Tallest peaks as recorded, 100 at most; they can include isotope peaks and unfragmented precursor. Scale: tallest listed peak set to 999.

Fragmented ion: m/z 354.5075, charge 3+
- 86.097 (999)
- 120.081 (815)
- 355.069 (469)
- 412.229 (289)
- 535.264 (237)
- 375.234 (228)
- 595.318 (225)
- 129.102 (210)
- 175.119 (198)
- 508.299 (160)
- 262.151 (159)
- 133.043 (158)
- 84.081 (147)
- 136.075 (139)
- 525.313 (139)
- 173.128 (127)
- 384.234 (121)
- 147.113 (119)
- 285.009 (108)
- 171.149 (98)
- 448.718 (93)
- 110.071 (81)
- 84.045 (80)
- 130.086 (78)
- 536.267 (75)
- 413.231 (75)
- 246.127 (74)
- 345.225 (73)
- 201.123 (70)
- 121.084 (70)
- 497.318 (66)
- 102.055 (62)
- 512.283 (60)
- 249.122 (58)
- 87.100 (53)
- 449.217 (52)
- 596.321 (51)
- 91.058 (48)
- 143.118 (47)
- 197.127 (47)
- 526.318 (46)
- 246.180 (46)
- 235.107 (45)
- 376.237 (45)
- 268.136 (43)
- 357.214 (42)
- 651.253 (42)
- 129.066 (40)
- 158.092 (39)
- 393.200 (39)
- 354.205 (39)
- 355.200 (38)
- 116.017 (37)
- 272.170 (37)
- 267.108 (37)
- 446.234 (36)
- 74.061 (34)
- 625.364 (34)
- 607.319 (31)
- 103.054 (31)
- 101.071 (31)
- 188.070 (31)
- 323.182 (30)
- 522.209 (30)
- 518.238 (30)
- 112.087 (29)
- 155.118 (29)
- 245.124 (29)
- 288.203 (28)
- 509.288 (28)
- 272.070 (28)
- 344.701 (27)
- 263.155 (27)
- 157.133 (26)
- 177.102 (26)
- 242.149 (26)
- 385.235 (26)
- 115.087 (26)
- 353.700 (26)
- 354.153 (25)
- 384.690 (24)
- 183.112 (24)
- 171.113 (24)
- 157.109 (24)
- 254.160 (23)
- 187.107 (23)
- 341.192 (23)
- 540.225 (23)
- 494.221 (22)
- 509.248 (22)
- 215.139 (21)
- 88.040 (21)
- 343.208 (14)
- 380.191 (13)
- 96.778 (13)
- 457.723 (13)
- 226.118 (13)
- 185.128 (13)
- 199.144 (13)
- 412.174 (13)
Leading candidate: FEC[Carbamidomethyl]LHEVK (very likely)
Modified residues: carbamidomethylation on C3 | Calculated monoisotopic mass: 1060.5012 Da | Matched intensity: 42% | Bond coverage: 6 of 7 | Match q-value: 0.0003 | Observed mass: 1060.501 Da | Specificity: one end was not made by the enzyme
Fragment matches:
* 74.061 = y1^2
* 84.045 = E-H2O immonium
* 84.081 = K-NH3 immonium
* 86.097 = L/I immonium
* 87.100 = L/I immonium iso1
* 102.055 = E immonium
* 110.071 = H immonium
* 120.081 = F immonium
* 121.084 = F immonium iso1
* 129.102 = y1-H2O
* 130.086 = y1-NH3
* 133.043 = C(cam) immonium
* 147.113 = y1
* 246.180 = y2
* 249.122 = a2
* 357.214 = y3-H2O
* 380.191 = internal-LHE
* 384.690 = y6-NH3^2
* 393.200 = y6^2
* 448.718 = y7-H2O^2
* 449.217 = y7-H2O^2 iso1
* 457.723 = y7^2
* 512.283 = y4
* 540.225 = internal-EC[Carbamidomethyl]LH
* 625.364 = y5

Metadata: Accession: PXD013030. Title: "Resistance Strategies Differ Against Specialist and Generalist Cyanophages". Digestion: trypsin. Setup: Q Exactive, HCD.